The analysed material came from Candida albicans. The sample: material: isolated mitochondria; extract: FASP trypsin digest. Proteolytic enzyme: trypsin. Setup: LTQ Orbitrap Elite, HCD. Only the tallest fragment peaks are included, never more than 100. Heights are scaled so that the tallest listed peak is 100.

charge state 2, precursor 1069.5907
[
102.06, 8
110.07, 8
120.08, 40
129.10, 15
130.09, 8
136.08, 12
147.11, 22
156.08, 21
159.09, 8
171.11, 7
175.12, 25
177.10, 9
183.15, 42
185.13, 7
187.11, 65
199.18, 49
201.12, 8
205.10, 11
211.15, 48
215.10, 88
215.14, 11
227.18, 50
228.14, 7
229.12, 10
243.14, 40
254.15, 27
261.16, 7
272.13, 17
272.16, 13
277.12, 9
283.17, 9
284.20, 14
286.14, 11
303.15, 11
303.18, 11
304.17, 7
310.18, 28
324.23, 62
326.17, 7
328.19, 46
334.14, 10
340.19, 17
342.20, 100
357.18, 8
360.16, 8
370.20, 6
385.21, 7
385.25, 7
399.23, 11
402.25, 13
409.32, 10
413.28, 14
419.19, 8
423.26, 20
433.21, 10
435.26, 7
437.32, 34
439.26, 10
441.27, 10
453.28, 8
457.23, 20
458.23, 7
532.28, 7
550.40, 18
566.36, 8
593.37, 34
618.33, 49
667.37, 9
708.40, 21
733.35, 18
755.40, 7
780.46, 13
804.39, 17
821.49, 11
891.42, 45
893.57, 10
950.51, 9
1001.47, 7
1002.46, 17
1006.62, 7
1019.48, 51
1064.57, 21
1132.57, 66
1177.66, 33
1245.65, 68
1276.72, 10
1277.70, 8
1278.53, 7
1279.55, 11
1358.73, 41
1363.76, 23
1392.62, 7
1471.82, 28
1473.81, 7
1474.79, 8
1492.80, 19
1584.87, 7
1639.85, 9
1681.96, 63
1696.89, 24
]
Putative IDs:
1. DVLEPILILLQSADSEVQR: secure, 99%
Elemental formula: C94H160N24O32; Calculated mass: 2137.1630 Da; Mass error: +1.8 ppm; Intensity explained: 51%; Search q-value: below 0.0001; Order taken from the database: D1-V2, P5-I6, S15-E16
Fragment matches: 102.06 -> E immonium, 175.12 -> y1, 187.11 -> a2, 215.10 -> b2, 303.18 -> y2, 310.18 -> b3-H2O, 324.23 -> PIL internal, 328.19 -> b3, 340.19 -> LEP internal, 342.20 -> VLE internal, 357.18 -> EVQ internal, 402.25 -> y3, 437.32 -> PILI internal, 453.28 -> LEPI internal, 457.23 -> b4, 550.40 -> PILIL internal, 618.33 -> y5, 667.37 -> b6, 733.35 -> y6, 780.46 -> b7, 804.39 -> y7, 891.42 -> y8, 1001.47 -> y9-H2O, 1002.46 -> y9-NH3, 1006.62 -> b9, 1019.48 -> y9, 1132.57 -> y10, 1245.65 -> y11, 1358.73 -> y12, 1471.82 -> y13, 1681.96 -> y15